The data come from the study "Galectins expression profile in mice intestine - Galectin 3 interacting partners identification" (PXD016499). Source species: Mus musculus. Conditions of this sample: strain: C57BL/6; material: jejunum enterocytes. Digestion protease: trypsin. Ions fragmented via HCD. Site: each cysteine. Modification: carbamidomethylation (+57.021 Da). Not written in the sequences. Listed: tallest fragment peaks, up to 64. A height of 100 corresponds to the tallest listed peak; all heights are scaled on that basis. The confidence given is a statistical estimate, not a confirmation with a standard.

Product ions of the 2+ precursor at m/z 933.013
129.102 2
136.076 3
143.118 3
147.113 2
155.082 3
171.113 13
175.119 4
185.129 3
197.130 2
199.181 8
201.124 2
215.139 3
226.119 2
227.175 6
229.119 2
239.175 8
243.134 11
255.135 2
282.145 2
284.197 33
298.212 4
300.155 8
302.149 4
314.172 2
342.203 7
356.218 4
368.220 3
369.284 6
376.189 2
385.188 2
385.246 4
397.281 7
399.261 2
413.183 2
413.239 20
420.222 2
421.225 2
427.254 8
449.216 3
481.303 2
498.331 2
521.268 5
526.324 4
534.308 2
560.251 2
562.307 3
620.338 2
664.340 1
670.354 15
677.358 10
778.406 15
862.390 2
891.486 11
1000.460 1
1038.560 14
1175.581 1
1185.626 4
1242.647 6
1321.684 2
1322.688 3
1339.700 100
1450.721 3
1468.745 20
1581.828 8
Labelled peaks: y1 = 175.12, y4 = 420.22, y5 = 521.27, y6 = 620.34, y7 = 677.36, y8 = 778.41, y9 = 891.49, y10 = 1038.56, y11 = 1185.63, y12 = 1242.65, y13 = 1339.70, y13^2 = 670.35, y14 = 1468.75, y15 = 1581.83, b2 = 171.11, b3 = 284.20, b4 = 397.28, b5 = 526.32, y13-H2O = 1321.68, y14-H2O = 1450.72, a2 = 143.12, a4 = 369.28, a5 = 498.33, int PG = 155.08, int AI = 185.13, int LT-H2O = 197.13, int II-CO = 199.18, int VT = 201.12, int LT = 215.14, int II = 227.18, int IE = 243.13, int AII = 298.21, int PGF = 302.15, int IIE = 356.22, int AIIE = 427.25, int PGFF = 449.22, int PGFFL = 562.31, y13-H2O isotope = 1322.69
ID: VAIIEPGFFLTGVTSSAR, probability 99%
Chemical formula: C86H137N21O25; Monoisotopic mass: 1864.0094 Da; Matched intensity: 80%; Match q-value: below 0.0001; Stretches of unproven order: V1-A2, S15-A17